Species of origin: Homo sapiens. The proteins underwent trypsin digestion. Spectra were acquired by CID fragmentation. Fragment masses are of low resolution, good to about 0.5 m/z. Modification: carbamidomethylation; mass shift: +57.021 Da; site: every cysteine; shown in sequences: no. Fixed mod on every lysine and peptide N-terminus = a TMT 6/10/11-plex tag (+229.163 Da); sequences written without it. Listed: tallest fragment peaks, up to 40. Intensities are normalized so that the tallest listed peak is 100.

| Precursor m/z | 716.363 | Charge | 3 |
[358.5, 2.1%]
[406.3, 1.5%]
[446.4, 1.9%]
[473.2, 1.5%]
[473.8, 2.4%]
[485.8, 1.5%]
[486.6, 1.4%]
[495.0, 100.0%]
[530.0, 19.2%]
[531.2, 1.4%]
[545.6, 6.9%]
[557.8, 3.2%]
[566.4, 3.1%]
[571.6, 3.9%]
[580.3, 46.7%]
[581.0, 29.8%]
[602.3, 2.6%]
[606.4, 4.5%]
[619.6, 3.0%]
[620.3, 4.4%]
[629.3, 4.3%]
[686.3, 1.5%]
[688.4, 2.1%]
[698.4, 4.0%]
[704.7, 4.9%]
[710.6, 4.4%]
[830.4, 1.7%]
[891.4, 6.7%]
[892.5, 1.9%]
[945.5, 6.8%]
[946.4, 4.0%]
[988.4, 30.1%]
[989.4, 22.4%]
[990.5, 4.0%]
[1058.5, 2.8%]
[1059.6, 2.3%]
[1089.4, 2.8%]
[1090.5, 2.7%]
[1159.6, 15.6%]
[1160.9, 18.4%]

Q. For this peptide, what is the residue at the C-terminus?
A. Arginine, R.

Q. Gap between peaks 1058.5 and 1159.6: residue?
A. The gap amounts to 101.1; the matching residue is threonine (T) at residue mass 101.0.

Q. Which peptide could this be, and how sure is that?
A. SVDALDDLTPPSTAESGSR - 0.99

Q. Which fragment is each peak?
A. {"606.4": "y6", "891.4": "y9", "988.4": "y10", "495.0": "y10^2", "1089.4": "y11", "545.6": "y11^2", "602.3": "b4", "945.5": "b7", "1058.5": "b8", "530.0": "b8^2", "1159.6": "b9", "580.3": "b9^2", "710.6": "parent-H2O^3", "892.5": "y9 13C", "946.4": "b7 13C", "989.4": "y10 13C", "1059.6": "b8 13C"}